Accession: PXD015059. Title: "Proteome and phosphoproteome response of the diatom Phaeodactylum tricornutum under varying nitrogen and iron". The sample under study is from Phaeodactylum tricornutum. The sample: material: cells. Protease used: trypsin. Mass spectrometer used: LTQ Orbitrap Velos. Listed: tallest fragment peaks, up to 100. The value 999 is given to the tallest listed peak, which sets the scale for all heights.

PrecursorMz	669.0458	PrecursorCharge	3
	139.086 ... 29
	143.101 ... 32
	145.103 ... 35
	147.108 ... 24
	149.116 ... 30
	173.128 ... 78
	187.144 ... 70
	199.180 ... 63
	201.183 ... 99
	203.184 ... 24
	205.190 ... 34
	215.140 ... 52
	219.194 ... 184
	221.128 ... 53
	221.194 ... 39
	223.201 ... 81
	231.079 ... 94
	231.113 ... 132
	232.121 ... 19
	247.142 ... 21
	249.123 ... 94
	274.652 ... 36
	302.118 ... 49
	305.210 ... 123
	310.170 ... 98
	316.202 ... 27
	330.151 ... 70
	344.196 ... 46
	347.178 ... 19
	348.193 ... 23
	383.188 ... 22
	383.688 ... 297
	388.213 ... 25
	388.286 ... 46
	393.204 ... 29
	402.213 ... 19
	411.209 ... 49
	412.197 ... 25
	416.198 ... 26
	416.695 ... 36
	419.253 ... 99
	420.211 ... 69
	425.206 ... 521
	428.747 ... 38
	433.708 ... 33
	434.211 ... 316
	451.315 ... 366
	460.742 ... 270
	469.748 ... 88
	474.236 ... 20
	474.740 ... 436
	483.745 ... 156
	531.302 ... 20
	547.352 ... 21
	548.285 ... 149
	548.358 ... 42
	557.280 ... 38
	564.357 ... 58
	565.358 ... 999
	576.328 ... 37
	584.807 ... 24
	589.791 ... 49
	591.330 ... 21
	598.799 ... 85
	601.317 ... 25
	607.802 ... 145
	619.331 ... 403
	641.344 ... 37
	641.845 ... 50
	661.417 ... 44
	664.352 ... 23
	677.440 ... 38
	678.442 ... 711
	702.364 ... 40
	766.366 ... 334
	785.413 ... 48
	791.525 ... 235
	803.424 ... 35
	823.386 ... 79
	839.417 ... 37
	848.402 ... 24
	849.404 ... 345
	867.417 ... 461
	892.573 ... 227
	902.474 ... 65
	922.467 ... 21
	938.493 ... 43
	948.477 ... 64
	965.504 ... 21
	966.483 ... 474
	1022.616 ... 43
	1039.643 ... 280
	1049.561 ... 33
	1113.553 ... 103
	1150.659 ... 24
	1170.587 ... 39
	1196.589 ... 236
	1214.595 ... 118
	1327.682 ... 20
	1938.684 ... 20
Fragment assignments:
187.144	int. TL-CO
215.140	int. TL
221.128	int. FT-CO
231.113	int. FT-H2O
247.142	int. VF
249.123	int. FT
305.210	cleaved tag
348.193	int. TVF
419.253	b1
451.315	y1
547.352	y2-H2O
565.358	y2
601.317	b3-H2O
619.331	b3
661.417	y3-NH3
678.442	y3
702.364	b4-CH4SO
766.366	b4
791.525	y4
839.417	a5
849.404	b5-H2O
867.417	b5
892.573	y5
938.493	a6
948.477	b6-H2O
966.483	b6
1022.616	y6-NH3
1039.643	y6
1113.553	b7
1196.589	b8-H2O
1214.595	b8
1327.682	b9
Top hit: (itraq8)-NEAM(ox)TVFTLLNK(itraq8)
Confidence in the match: 99%
Other possibilities: none
PTMs: an iTRAQ 8-plex tag on the N-terminus, oxidation on M4 and an iTRAQ 8-plex tag on K12
Precursor mass error: -1.0 ppm
Intensity explained: 56%
Neutral mass: 2004.116 Da